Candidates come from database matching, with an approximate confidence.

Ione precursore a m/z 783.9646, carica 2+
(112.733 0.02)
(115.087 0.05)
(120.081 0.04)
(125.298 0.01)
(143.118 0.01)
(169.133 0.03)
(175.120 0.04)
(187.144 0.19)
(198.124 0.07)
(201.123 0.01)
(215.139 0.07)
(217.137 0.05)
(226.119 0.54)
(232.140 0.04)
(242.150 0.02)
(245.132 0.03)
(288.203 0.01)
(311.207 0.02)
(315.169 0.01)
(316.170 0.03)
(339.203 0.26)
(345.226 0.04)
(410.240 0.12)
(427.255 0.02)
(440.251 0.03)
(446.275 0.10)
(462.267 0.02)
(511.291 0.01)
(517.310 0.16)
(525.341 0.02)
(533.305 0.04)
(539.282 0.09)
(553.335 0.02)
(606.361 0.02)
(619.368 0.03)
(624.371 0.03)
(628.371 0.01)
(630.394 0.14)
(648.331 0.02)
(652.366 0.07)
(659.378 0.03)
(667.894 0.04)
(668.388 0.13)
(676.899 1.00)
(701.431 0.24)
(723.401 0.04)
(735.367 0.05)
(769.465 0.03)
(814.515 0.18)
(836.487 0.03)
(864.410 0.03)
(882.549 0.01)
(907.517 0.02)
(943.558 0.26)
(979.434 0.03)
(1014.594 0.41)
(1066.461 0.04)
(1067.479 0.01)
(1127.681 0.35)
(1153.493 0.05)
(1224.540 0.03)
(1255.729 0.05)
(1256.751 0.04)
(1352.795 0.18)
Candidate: TLPQLAELALATLGR
Conf.: 99%
Mods: none
Molecular formula: C70H123N19O21
Precursor mass error: +0.4 ppm
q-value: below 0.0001
Precursor neutral mass: 1565.915 Da
Residues the ladder does not order: T1-L2
Fragment annotation:
(112.733 0.02) <n/a>
(115.087 0.05) <n/a>
(120.081 0.04) <n/a>
(125.298 0.01) <n/a>
(143.118 0.01) <n/a>
(169.133 0.03) <n/a>
(175.120 0.04) <y1>
(187.144 0.19) <a2>
(198.124 0.07) <int. PQ-CO>
(201.123 0.01) <n/a>
(215.139 0.07) <b2>
(217.137 0.05) <n/a>
(226.119 0.54) <int. PQ>
(232.140 0.04) <y2>
(242.150 0.02) <int. QL>
(245.132 0.03) <n/a>
(288.203 0.01) <n/a>
(311.207 0.02) <n/a>
(315.169 0.01) <n/a>
(316.170 0.03) <n/a>
(339.203 0.26) <int. LPQ>
(345.226 0.04) <y3>
(410.240 0.12) <int. PQLA>
(427.255 0.02) <int. LAEL>
(440.251 0.03) <b4>
(446.275 0.10) <y4>
(462.267 0.02) <n/a>
(511.291 0.01) <n/a>
(517.310 0.16) <y5>
(525.341 0.02) <a5>
(533.305 0.04) <n/a>
(539.282 0.09) <int. PQLAE>
(553.335 0.02) <b5>
(606.361 0.02) <b6-H2O>
(619.368 0.03) <y12-H2O²⁺>
(624.371 0.03) <b6>
(628.371 0.01) <y12²⁺>
(630.394 0.14) <y6>
(648.331 0.02) <n/a>
(652.366 0.07) <int. PQLAEL>
(659.378 0.03) <n/a>
(667.894 0.04) <y13-H2O²⁺>
(668.388 0.13) <y13-NH3²⁺>
(676.899 1.00) <y13²⁺>
(701.431 0.24) <y7>
(723.401 0.04) <n/a>
(735.367 0.05) <n/a>
(769.465 0.03) <n/a>
(814.515 0.18) <y8>
(836.487 0.03) <n/a>
(864.410 0.03) <n/a>
(882.549 0.01) <n/a>
(907.517 0.02) <n/a>
(943.558 0.26) <y9>
(979.434 0.03) <n/a>
(1014.594 0.41) <y10>
(1066.461 0.04) <n/a>
(1067.479 0.01) <n/a>
(1127.681 0.35) <y11>
(1153.493 0.05) <n/a>
(1224.540 0.03) <n/a>
(1255.729 0.05) <y12>
(1256.751 0.04) <n/a>
(1352.795 0.18) <y13>
Apparently also in the isolation window: LMAVGLLALLEASSDESDASSLR (3+), giving 245.13: b2; 288.20: y2; 316.17: b3; 462.27: y4; 533.31: y5; 648.33: y6; 735.37: y7; 769.47: b8; 864.41: y8; 882.55: b9; 979.43: y9; 1066.46: y10; 1153.49: y11; 1224.54: y12

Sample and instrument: Experimental condition: organism: Synechococcus; treatment: cyanophage infection. Digest: trypsin. Acquired on Q Exactive with HCD.